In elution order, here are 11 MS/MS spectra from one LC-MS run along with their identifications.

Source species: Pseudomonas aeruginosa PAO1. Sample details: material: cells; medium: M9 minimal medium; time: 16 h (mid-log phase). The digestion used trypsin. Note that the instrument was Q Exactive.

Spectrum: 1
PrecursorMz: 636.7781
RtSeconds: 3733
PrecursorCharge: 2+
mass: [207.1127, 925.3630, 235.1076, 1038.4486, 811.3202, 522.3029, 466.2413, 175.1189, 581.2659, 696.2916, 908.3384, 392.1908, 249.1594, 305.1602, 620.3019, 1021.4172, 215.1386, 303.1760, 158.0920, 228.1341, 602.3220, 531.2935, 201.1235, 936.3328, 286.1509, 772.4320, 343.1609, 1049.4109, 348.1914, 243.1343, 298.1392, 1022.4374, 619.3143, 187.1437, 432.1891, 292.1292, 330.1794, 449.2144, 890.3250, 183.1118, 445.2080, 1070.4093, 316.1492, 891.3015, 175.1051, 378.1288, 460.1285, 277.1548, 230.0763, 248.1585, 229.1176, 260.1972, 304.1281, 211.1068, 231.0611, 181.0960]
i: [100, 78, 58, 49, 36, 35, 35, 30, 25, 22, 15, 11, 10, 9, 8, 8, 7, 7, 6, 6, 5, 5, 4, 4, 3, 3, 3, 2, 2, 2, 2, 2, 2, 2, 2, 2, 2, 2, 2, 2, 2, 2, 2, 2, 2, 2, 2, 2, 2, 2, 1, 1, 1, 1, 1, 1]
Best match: AYLNDDDYQR (prob. 99%)
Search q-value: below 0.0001; Organism: Pseudomonas aeruginosa
What each peak is: y1 = 175.1189, y2 = 303.1760, y3 = 466.2413, y4 = 581.2659, y5 = 696.2916, y6 = 811.3202, y7 = 925.3630, y8 = 1038.4486, b2 = 235.1076, b3 = 348.1914, y1-17 = 158.0920, y2-17 = 286.1509, y3-17 = 449.2144, y7-17 = 908.3384, y8-17 = 1021.4172, b3-18 = 330.1794, b4-17 = 445.2080, a2 = 207.1127, LN internal = 228.1341, ND internal = 230.0763, DD internal = 231.0611, YL-28 internal = 249.1594, YL internal = 277.1548, YQ internal = 292.1292, LND internal = 343.1609, NDDD internal = 460.1285

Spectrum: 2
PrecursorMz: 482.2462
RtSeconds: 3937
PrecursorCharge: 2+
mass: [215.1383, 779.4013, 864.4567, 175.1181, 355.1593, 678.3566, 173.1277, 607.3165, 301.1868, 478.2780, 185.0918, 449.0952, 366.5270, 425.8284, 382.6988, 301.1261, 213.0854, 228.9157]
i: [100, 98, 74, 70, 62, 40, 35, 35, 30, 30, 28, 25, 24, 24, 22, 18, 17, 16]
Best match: SPTAEGVFR (prob. 99%)
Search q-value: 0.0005; Organism: Pseudomonas aeruginosa
What each peak is: y1 = 175.1181, y4 = 478.2780, y5 = 607.3165, y6 = 678.3566, y7 = 779.4013, b2 = 185.0918

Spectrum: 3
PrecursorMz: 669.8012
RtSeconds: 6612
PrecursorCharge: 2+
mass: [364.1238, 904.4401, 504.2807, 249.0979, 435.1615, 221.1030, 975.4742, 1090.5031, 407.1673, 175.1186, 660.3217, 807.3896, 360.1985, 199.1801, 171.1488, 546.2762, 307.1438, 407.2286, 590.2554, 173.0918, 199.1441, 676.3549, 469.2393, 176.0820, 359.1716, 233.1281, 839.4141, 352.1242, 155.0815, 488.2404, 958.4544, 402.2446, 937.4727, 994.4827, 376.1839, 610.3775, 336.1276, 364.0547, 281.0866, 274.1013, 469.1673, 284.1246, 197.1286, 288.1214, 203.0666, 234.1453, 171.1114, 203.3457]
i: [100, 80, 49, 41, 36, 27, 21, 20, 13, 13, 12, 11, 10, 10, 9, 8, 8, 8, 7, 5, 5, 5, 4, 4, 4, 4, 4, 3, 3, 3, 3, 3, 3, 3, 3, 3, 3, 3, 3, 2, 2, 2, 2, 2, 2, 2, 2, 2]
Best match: [Gln->pyro-Glu]-QHDAPFNWGQR (prob. 99%)
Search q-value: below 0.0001; Organism: Pseudomonas aeruginosa
What each peak is: y1 = 175.1186, y3 = 360.1985, y4 = 546.2762, y5 = 660.3217, y6 = 807.3896, y7 = 904.4401, y8 = 975.4742, y8^2 = 488.2404, y9 = 1090.5031, b2 = 249.0979, b3 = 364.1238, b4 = 435.1615, y8-17 = 958.4544, a2 = 221.1030, a3 = 336.1276, a4 = 407.1673, DAP internal = 284.1246, PFN internal = 359.1716

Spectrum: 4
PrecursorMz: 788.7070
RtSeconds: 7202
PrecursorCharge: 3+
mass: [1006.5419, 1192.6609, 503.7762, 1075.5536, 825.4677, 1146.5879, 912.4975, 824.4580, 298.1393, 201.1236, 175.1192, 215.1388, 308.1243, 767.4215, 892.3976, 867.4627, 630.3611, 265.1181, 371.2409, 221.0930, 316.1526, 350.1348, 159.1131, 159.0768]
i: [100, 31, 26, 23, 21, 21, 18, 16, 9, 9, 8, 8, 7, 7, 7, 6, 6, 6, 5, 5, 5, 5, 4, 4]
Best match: SGYTGEDGYEISVPAAHAEALAR (prob. 90%)
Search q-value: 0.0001; Organism: Pseudomonas aeruginosa
What each peak is: y1 = 175.1192, y6 = 630.3611, y7 = 767.4215, y10 = 1006.5419, y10^2 = 503.7762, y12 = 1192.6609, b3 = 308.1243, TG internal = 159.0768, IS internal = 201.1236, GY internal = 221.0930, YT internal = 265.1181, GYE internal = 350.1348

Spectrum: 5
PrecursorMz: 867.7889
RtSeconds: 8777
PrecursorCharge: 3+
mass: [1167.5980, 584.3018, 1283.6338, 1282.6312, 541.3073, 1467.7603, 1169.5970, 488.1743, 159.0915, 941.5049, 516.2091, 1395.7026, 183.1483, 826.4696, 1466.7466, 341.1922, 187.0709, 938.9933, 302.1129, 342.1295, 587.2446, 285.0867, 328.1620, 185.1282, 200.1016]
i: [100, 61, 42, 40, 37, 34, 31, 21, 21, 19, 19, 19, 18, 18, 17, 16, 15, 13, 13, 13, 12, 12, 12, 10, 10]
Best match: ADAGPILAQQAVAIDPEDTALSLHGK (prob. 90%)
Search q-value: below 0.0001; Organism: Pseudomonas aeruginosa
What each peak is: y3 = 341.1922, y5 = 541.3073, y8 = 826.4696, y9 = 941.5049, y11 = 1167.5980, y11^2 = 584.3018, y12 = 1282.6312, y13 = 1395.7026, y14 = 1466.7466, b2 = 187.0709, LA internal = 185.1282, AQ internal = 200.1016, AQQ internal = 328.1620, DPE internal = 342.1295, y12 M+1 = 1283.6338

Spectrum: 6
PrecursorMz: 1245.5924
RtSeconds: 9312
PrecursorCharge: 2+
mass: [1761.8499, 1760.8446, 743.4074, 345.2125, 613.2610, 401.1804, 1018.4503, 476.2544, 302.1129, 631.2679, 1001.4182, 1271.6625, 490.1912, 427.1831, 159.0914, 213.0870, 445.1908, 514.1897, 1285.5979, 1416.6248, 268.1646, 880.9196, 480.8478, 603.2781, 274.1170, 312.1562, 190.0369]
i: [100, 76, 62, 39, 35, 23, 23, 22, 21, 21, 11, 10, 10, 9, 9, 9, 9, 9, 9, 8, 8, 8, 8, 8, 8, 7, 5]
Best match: ETVDWVPNYDGTEQIPAVMPTK (prob. 90%)
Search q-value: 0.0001; Organism: Pseudomonas aeruginosa
What each peak is: y3 = 345.2125, y4 = 476.2544, y7 = 743.4074, y12 = 1271.6625, y16 = 1760.8446, y16^2 = 880.9196, b4 = 445.1908, b5 = 631.2679, b2-18 = 213.0870, b3-18 = 312.1562, b4-18 = 427.1831, b5-18 = 613.2610, a5 = 603.2781, PAV internal = 268.1646, DW-28 internal = 274.1170, DW internal = 302.1129, VDW internal = 401.1804, PNYD internal = 490.1912, immonium W = 159.0914, y16 M+1 = 1761.8499

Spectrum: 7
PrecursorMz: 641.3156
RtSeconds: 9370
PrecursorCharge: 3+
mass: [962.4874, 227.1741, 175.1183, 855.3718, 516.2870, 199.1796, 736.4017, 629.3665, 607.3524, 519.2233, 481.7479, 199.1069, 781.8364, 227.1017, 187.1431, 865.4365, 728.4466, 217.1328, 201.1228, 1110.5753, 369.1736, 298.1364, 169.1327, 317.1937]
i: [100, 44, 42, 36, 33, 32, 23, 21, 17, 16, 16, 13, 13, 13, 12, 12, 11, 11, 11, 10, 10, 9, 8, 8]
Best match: AAM[Oxidation]SAAVDNLPEEFATLR (prob. 90%)
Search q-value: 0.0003; Organism: Pseudomonas aeruginosa
What each peak is: y1 = 175.1183, y5 = 607.3524, y6 = 736.4017, y7 = 865.4365, y8 = 962.4874, y8^2 = 481.7479, b6 = 519.2233, PE-28 internal = 199.1069, PE internal = 227.1017

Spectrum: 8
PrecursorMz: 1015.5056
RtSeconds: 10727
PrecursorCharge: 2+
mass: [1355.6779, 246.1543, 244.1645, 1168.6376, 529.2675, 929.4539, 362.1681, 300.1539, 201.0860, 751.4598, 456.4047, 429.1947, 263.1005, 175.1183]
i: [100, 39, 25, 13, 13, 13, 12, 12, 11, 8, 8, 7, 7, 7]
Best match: EAVFDLPTEVAESLPADAR (prob. 90%)
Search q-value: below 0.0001; Organism: Pseudomonas aeruginosa
What each peak is: y1 = 175.1183, y2 = 246.1543, y5 = 529.2675, y9 = 929.4539, y13 = 1355.6779, b2 = 201.0860, b3 = 300.1539, FD internal = 263.1005, VFD internal = 362.1681, EVAE internal = 429.1947

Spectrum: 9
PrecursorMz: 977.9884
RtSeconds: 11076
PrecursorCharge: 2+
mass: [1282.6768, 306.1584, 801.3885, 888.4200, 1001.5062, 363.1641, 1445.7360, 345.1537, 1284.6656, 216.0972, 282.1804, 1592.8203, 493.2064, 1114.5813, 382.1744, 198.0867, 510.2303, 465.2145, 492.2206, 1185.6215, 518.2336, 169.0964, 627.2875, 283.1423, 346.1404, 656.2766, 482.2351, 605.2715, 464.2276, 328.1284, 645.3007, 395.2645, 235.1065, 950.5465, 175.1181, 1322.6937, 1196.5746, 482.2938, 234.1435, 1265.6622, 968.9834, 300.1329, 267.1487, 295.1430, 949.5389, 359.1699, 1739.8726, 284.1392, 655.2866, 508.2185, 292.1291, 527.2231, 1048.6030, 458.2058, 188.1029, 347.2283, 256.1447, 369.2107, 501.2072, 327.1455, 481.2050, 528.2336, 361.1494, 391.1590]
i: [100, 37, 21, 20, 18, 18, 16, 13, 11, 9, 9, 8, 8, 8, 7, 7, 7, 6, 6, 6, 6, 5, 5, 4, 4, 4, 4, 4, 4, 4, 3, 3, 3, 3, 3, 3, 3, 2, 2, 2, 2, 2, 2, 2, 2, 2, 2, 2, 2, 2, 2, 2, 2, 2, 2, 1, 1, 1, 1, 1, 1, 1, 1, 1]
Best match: QSFFYPALLSPVSPDMR (prob. 99%)
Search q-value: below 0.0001; Organism: Pseudomonas aeruginosa
What each peak is: y1 = 175.1181, y2 = 306.1584, y4 = 518.2336, y5 = 605.2715, y7 = 801.3885, y8 = 888.4200, y9 = 1001.5062, y10 = 1114.5813, y11 = 1185.6215, y12 = 1282.6768, y13 = 1445.7360, y14 = 1592.8203, y15 = 1739.8726, b2 = 216.0972, b3 = 363.1641, b4 = 510.2303, y4-17 = 501.2072, y12-17 = 1265.6622, b2-18 = 198.0867, b3-18 = 345.1537, b3-17 = 346.1404, b4-18 = 492.2206, b4-17 = 493.2064, b5-18 = 655.2866, b5-17 = 656.2766, a2 = 188.1029, a4 = 482.2351, parent-18^2 = 968.9834, PA internal = 169.0964, SF internal = 235.1065, FF-28 internal = 267.1487, PAL internal = 282.1804, FF internal = 295.1430, SFF internal = 382.1744, PALL internal = 395.2645, FFY internal = 458.2058, PALLS internal = 482.2938

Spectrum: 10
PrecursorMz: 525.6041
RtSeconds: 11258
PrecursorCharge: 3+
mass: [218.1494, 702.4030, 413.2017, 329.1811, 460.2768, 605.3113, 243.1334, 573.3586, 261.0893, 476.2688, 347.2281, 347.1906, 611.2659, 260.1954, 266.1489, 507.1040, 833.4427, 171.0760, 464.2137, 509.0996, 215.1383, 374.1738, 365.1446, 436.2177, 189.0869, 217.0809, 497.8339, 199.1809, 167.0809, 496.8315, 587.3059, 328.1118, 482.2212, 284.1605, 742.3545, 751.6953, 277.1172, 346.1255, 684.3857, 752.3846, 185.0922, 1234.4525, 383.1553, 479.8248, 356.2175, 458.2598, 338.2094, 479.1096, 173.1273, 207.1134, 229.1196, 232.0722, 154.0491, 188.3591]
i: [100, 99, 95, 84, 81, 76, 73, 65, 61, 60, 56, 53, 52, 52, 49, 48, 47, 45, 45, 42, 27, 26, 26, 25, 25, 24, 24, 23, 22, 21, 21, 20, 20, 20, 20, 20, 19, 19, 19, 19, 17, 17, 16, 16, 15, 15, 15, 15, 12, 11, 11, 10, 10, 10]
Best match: ESPSVEIMELIEAK (prob. 99%)
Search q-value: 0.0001; Organism: Pseudomonas aeruginosa
What each peak is: y2 = 218.1494, y3 = 347.1906, y4 = 460.2768, y5 = 573.3586, y6 = 702.4030, y7 = 833.4427, b2 = 217.0809, b7 = 742.3545, y3-18 = 329.1811, y6-18 = 684.3857, b4-18 = 383.1553, b5-18 = 482.2212, b6-18 = 611.2659, a2 = 189.0869, PSV-18 internal = 266.1489, PSV internal = 284.1605, ELI-18 internal = 338.2094, ELI internal = 356.2175, EIM internal = 374.1738, PSVE internal = 413.2017

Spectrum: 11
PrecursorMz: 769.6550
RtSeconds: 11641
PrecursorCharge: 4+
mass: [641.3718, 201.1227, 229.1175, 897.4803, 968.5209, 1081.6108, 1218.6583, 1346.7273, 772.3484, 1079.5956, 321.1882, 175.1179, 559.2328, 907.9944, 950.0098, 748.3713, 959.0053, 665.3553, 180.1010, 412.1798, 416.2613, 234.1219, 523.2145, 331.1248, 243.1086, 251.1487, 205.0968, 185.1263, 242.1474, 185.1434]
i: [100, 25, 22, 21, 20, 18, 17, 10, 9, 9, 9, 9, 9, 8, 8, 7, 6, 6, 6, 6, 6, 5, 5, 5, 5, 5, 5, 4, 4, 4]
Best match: VEGGTDVNFGALTNQLLQHLAQQPGAQIR (prob. 90%)
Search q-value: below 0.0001; Organism: Pseudomonas aeruginosa
What each peak is: y1 = 175.1179, y3 = 416.2613, y6 = 641.3718, y6^2 = 321.1882, y8 = 897.4803, y9 = 968.5209, y10 = 1081.6108, y11 = 1218.6583, y12 = 1346.7273, y16^2 = 907.9944, b2 = 229.1175, b6 = 559.2328, b8 = 772.3484, y12-17^2 = 665.3553, y17-17^2 = 950.0098, a2 = 201.1227, AL internal = 185.1263, FG internal = 205.0968, QL internal = 242.1474, NQ internal = 243.1086, HL internal = 251.1487, GGTD internal = 331.1248